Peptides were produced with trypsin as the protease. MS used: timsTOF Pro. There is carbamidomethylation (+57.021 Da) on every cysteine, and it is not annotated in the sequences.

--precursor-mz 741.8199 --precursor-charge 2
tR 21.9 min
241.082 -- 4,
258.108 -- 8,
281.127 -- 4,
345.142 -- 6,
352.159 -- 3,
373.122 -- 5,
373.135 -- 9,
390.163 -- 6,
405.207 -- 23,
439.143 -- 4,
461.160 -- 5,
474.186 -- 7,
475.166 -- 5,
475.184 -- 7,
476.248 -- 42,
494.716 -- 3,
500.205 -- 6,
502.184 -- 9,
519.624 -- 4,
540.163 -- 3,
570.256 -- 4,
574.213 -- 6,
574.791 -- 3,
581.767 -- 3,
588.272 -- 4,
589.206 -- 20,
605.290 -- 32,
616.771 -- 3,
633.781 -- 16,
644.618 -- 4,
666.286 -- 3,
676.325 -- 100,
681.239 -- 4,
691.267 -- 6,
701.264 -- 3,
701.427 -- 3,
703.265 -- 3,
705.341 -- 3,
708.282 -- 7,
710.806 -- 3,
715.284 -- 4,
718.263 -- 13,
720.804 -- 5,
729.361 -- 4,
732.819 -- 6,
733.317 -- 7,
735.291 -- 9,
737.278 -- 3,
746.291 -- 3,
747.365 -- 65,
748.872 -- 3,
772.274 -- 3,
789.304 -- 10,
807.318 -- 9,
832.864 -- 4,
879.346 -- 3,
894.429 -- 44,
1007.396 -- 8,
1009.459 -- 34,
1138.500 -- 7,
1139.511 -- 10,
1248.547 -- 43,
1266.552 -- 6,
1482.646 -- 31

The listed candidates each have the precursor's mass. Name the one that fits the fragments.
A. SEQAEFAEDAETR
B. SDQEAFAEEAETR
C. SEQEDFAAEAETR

C
Ion types: b and y; matched: 7 for A, 4 for B and 15 for C.

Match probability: 99%
Fragment matches: int EQ 258.108 | b3 345.142 | int QED 373.135 | y3 405.207 | b4 474.186 | y4 476.248 | y5-NH3 588.272 | b5 589.206 | y5 605.290 | y11++ 633.781 | y6 676.325 | b6-H2O 718.263 | y7-H2O 729.361 | precursor-H2O++ 732.819 | precursor-NH3++ 733.317 | y7 747.365 | b7-H2O 789.304 | b7 807.318 | y8 894.429 | b9 1007.396 | y9 1009.459 | y10 1138.500 | y10 isotope 1139.511 | y11-H2O 1248.547 | y11 1266.552